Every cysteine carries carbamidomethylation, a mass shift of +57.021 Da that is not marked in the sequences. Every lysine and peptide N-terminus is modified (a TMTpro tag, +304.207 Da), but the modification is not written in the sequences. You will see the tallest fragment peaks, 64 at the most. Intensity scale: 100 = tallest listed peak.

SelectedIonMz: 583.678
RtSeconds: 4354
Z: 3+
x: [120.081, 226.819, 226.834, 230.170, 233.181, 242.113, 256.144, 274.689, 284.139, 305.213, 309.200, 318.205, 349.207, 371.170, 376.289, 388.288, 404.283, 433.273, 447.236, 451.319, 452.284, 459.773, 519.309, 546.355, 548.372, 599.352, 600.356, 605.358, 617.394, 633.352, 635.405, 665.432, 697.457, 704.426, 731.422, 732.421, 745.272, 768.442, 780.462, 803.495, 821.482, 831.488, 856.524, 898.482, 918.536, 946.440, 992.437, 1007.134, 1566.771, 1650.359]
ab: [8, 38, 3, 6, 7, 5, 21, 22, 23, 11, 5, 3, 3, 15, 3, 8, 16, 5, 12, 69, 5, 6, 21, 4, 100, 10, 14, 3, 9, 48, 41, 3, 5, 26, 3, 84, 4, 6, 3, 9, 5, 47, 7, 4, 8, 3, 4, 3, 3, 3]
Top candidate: VN[Deamidated]GGVVPWSPK (0.99)
Molecular formula: C69[13C]14H131N15[15N]4O21
Theoretical neutral mass: 1748.0118 Da
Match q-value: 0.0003
Measured neutral mass: 1748.012 Da
Fragment matches:
mz,ion
451.319,y1+
548.372,y2+
274.689,y2++
635.405,y3+
318.205,y3++
821.482,y4+
918.536,y5+
459.773,y5++
404.283,b1+
519.309,b2+
633.352,b4+
732.421,b5+
831.488,b6+
617.394,y3-H2O+
309.200,y3-H2O++
376.289,a1+
605.358,a4+
704.426,a5+
803.495,a6+
256.144,internal PW-CO
284.139,internal PW
371.170,internal PWS
305.213,cleaved tag

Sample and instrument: The peptides result from digestion with trypsin. What were the spectra measured on? Orbitrap Fusion Lumos.